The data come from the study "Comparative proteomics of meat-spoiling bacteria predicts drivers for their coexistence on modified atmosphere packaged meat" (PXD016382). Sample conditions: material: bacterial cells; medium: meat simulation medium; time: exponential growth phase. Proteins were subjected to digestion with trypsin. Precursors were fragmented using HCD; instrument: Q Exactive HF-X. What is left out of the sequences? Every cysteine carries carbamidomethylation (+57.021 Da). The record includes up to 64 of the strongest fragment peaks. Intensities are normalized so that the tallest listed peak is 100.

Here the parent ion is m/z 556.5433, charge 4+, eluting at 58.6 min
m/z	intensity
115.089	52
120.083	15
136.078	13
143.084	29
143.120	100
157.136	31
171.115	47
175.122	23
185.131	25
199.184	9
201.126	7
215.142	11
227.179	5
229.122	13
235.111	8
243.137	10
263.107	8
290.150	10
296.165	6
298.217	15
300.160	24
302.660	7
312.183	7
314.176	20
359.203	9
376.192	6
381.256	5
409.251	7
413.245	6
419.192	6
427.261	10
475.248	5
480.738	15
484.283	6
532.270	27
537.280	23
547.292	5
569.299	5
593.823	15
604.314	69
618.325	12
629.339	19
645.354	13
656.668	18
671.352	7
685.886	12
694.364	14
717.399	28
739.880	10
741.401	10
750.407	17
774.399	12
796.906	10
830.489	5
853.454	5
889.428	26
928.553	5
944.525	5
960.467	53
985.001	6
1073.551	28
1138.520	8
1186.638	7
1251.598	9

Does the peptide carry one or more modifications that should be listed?
No, there is none to report.

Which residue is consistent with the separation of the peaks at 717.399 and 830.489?
Here the gap is 113.090, a match for leucine or isoleucine (L/I) with its residue mass of 113.084.

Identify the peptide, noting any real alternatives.
AALDFLNHSFYNLIGKEDR
Conf.: very high, 99%

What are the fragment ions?
115.089,a2
120.083,Imm-F
136.078,Imm-Y
143.084,b2
175.122,y1
290.150,y2
302.660,y5^2
359.203,y6^2
376.192,internal LDF
419.192,y3
547.292,y4
569.299,y14^3
604.314,y5
618.325,y15^3
656.668,y16^3
671.352,y11^2
694.364,y17^3
717.399,y6
739.880,y12^2
796.906,y13^2
830.489,y7
853.454,y14^2
944.525,y8
Probable second peptide in the scan: AVELALLADELGYHR, 3+, precursor 557.31. Ions: b2 171.115, b3 300.160, y2 312.183, b4 413.245, y3 475.248, b5 484.283, y4 532.270, y5 645.354, y6 774.399, y7 889.428, y8 960.467, y9 1073.551, y10 1186.638